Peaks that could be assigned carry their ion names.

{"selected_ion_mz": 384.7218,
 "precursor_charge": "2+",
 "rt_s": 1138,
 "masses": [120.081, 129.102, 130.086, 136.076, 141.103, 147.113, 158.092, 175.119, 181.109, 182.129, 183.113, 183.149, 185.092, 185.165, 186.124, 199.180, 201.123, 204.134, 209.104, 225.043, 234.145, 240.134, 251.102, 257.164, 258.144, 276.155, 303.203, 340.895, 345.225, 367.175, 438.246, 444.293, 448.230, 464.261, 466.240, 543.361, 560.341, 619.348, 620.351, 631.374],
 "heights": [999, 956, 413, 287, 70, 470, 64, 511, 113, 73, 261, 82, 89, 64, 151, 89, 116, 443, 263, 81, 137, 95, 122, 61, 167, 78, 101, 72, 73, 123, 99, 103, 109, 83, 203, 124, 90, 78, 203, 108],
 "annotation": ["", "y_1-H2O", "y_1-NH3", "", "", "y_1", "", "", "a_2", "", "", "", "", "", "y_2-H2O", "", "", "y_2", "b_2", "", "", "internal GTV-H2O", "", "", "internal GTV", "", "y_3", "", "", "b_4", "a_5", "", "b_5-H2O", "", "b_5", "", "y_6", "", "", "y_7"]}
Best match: HAGTVVGK
Estimated confidence: 99%
Error: +0.1 ppm
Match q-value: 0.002
Source protein: Ribulose bisphosphate carboxylase large chain (rbcL, O03042)
Species: Arabidopsis thaliana
Neutral mass: 767.429 Da
Specificity: one end was not made by the enzyme
Order not shown by the fragments: G3-T4

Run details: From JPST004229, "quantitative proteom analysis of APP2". Material from Arabidopsis thaliana was analysed. Proteins were subjected to digestion with trypsin. Acquired on Orbitrap Exploris 480 with HCD.